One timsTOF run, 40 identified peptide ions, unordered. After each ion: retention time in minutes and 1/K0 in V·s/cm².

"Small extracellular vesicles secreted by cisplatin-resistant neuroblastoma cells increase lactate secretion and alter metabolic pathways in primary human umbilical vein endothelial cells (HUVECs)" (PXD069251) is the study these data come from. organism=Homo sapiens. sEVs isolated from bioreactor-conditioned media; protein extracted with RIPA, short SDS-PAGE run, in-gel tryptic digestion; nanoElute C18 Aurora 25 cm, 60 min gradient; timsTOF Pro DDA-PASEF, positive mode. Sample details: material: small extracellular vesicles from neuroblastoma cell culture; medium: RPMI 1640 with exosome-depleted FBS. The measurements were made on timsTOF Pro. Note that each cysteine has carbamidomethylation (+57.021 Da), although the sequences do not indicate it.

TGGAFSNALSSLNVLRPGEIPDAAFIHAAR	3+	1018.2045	50.0	1.151
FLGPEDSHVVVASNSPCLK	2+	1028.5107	29.3	1.184
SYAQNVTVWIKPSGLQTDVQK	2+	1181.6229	36.2	1.269
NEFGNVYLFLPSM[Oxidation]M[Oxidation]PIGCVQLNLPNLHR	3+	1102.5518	54.5	1.075
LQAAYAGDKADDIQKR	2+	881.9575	12.7	1.167
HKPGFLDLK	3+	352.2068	17.3	0.718
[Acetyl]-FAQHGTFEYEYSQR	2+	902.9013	30.2	1.113
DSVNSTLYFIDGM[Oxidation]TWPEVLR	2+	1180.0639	55.9	1.262
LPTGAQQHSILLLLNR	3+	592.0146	38.5	0.827
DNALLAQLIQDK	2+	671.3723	44.7	0.999
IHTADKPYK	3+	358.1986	8.7	0.716
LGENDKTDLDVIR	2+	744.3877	23.6	1.005
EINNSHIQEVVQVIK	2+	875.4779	30.5	1.118
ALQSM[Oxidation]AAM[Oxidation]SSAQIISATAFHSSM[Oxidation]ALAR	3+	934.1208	37.4	1.188
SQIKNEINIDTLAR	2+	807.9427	27.3	1.054
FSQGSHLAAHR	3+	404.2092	7.8	0.728
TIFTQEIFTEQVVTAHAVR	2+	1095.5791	42.4	1.267
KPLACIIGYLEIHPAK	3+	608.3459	39.1	0.883
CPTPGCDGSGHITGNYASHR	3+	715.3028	11.9	0.938
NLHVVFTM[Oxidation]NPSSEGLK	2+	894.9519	27.3	1.102
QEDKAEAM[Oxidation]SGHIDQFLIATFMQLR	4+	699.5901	52.9	0.967
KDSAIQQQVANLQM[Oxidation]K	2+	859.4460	20.3	1.061
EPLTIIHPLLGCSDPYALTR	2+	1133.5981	44.8	1.292
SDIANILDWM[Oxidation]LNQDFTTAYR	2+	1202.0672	56.3	1.264
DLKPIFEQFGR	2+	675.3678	37.6	0.973
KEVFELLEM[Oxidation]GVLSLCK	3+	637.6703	51.3	0.898
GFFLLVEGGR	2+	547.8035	45.7	0.895
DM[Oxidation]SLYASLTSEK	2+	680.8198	31.2	0.969
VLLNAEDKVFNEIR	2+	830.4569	34.8	1.133
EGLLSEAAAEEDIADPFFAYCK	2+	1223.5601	54.1	1.290
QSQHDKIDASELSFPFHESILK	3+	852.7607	37.1	1.072
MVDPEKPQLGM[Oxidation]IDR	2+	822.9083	22.9	1.066
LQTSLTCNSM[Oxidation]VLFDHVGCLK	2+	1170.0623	38.6	1.294
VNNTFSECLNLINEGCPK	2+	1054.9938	38.4	1.208
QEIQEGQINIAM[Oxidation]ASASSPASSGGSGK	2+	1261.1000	26.0	1.261
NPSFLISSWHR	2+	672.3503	32.2	0.983
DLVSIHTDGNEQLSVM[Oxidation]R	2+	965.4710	28.6	1.128
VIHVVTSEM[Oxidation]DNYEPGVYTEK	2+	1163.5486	25.9	1.211
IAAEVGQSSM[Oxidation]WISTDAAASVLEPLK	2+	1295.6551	49.1	1.355
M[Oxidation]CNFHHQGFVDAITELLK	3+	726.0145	45.0	0.912